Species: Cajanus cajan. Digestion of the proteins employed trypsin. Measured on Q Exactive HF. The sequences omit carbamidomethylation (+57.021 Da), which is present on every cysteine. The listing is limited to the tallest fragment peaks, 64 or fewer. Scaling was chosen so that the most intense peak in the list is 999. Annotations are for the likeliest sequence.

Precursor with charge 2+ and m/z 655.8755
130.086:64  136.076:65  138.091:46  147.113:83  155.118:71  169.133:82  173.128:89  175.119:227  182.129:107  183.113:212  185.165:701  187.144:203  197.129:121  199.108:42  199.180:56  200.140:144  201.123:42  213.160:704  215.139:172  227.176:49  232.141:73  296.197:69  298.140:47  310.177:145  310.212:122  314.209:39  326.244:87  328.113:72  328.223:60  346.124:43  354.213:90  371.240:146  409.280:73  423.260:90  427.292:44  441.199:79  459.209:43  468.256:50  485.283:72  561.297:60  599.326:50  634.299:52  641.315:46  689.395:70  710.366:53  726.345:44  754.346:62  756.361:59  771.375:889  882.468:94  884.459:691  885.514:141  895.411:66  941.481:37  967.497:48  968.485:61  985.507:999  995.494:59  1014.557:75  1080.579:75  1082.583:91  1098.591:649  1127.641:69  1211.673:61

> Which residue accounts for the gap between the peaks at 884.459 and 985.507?
The step is 101.048; threonine (T) has residue mass 101.048 and matches it.

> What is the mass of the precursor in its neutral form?
1309.736 Da, found by subtracting 1.00728 from the m/z and multiplying the difference by 2.

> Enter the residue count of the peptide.
Length: 12 residues.

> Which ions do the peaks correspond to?
175.119,y1 +R
371.240,y3 +PV
485.283,y4 +N
599.326,y5 +N
771.375,y7 +DG
884.459,y8 +L
985.507,y9 +T
1098.591,y10 +L
1211.673,y11 +L
213.160,b2 +VL
326.244,b3 +L
427.292,b4 +T
354.213,y3-17
468.256,y4-17
754.346,y7-17
967.497,y9-18
968.485,y9-17
1080.579,y10-18
409.280,b4-18
185.165,a2
169.133,PV-28 internal
187.144,LT-28 internal
197.129,PV internal
199.180,LL-28 internal
215.139,LT internal
227.176,LL internal
310.212,LLT-18 internal
328.223,LLT internal

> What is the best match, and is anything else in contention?
VLLTLDGNNPVR
Assignment confidence: almost certain, 99%
Lower-ranked matches: none

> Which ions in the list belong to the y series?
y1, y3, y4, y5, y7, y8, y9, y10 and y11.

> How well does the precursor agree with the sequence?
Taking 655.8750 as the calculated m/z, the error equals +0.8 ppm.